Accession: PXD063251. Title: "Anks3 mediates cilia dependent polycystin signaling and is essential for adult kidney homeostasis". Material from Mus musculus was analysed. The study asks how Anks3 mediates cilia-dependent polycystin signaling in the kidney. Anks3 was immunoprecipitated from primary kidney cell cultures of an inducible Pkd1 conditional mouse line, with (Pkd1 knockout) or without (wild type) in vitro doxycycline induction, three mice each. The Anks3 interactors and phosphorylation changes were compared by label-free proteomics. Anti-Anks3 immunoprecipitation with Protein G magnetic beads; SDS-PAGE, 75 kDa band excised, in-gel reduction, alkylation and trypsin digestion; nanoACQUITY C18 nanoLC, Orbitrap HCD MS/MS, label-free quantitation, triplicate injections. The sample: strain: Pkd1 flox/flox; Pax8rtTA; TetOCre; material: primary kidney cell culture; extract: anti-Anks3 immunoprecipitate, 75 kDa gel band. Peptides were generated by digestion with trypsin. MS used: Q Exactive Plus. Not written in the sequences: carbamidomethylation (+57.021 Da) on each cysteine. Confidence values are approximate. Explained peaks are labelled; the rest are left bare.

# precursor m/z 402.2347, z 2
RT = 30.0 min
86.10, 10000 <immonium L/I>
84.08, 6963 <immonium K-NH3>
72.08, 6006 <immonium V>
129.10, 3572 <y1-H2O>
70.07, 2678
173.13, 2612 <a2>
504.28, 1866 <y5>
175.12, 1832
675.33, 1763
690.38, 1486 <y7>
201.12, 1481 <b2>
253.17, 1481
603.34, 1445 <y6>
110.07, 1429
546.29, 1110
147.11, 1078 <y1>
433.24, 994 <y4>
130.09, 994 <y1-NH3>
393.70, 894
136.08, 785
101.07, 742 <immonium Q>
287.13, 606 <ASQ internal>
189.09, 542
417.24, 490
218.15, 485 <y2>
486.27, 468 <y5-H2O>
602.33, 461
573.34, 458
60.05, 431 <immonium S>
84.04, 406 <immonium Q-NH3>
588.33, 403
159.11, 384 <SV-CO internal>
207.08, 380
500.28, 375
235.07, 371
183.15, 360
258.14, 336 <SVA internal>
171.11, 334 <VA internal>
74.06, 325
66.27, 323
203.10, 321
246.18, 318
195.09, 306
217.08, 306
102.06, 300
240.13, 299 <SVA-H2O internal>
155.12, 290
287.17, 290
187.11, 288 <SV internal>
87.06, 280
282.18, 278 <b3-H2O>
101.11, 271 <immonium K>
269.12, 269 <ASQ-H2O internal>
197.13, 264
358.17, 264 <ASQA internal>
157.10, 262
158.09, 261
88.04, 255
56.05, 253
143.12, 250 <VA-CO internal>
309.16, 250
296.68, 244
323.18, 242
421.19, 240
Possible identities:
- LSVASQAK - confident
PTMs: none
Theoretical neutral mass: 802.4549 Da
Bond coverage: 6 of 7
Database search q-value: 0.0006
From protein: SH3 domain-containing protein 19 (Sh3d19, Q91X43)
Protein positions: 170-177
Protein's organism: Mus musculus